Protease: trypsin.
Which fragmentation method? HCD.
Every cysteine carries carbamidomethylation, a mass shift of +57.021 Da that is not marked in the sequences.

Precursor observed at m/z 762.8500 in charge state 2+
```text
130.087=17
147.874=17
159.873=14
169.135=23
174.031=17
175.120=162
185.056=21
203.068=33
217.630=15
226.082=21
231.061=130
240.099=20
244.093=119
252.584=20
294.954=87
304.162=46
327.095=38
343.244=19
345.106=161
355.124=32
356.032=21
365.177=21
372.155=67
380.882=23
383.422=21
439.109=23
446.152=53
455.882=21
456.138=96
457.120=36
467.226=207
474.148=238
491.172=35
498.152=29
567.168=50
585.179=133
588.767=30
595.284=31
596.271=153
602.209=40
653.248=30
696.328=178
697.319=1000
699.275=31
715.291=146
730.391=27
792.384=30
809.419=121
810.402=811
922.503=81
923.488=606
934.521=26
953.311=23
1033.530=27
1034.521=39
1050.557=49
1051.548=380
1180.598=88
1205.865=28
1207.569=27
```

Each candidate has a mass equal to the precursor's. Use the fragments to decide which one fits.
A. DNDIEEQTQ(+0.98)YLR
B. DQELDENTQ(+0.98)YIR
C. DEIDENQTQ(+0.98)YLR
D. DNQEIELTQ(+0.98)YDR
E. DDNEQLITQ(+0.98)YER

E (DDNEQLITQ(+0.98)YER). b and y ions matched in the spectrum: 4 for A, 2 for B, 2 for C, 1 for D and 14 for E.

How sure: 99%
Peak annotations:
| m/z | ion |
|---|---|
| 697.319 | y_5 |
| 810.402 | y_6 |
| 923.488 | y_7 |
| 1051.548 | y_8 |
| 474.148 | b_4 |
| 467.226 | y_3 |
| 696.328 | y_11-H2O 2+ |
| 175.120 | y_1 |
| 345.106 | b_3 |
| 596.271 | y_4 |
| 715.291 | b_6 |
| 585.179 | b_5-NH3 |
| 231.061 | b_2 |
| 244.093 | internal NE |
| 456.138 | b_4-H2O |
| 1180.598 | y_9 |
| 372.155 | internal NEQ |
| 446.152 | a_4 |
| 304.162 | y_2 |
| 602.209 | b_5 |
| 1034.521 | y_8-NH3 |
| 327.095 | b_3-H2O |
| 457.120 | b_4-NH3 |
| 203.068 | a_2 |
| 792.384 | y_6-H2O |
| 1033.530 | y_8-H2O |
| 226.082 | internal NE-H2O |